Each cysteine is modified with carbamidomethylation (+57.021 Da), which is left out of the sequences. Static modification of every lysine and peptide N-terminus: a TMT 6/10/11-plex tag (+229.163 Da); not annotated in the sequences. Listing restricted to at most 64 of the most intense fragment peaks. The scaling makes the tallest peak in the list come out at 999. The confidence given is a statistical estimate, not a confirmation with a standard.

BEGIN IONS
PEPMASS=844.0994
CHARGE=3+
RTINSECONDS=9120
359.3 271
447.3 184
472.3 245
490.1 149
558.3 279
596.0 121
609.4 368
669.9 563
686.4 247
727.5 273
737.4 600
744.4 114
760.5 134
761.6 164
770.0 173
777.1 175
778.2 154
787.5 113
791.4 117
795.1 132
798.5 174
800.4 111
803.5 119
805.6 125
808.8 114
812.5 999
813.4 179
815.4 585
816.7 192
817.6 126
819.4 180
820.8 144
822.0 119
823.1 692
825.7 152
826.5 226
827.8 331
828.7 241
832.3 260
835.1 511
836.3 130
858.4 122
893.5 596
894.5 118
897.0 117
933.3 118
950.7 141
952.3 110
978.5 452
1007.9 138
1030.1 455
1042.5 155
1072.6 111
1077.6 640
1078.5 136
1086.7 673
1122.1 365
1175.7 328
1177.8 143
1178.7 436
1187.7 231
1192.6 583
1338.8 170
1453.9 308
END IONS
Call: SQIQEYVDYN[Ammonia-loss]GGAGVQHIALR 0.75
Neutral mass: 2529.276 Da
Assignments: 1086.7 -> b18++, 1077.6 -> b7, 737.4 -> y6, 893.5 -> y8, 815.4 -> b5, 1192.6 -> b8, 669.9 -> y13++, 1030.1 -> b17++, 978.5 -> b6, 1178.7 -> b20++, 609.4 -> y5, 1122.1 -> b19++, 1175.7 -> y12, 1453.9 -> y14, 558.3 -> b3, 727.5 -> y14++, 359.3 -> y3, 686.4 -> b4, 472.3 -> y4, 447.3 -> y8++ or y13+++, 819.4 -> b13++ or y7-NH3, 777.1 -> y15++, 1338.8 -> y13, 1078.5 -> b7 iso1, 858.4 -> y16++, 894.5 -> y8 iso1

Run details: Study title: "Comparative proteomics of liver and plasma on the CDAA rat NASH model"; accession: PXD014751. The biological material was derived from Rattus norvegicus. Sample details: strain: Han Wistar (RjHan:WI); time: 12 weeks on diet; diet: CDAA and CSAA animals mixed in one TMT plex. The sample was digested using trypsin. MS/MS on Orbitrap Fusion Lumos, fragmentation by CID. The fragment scans are low resolution (about ±0.5 m/z).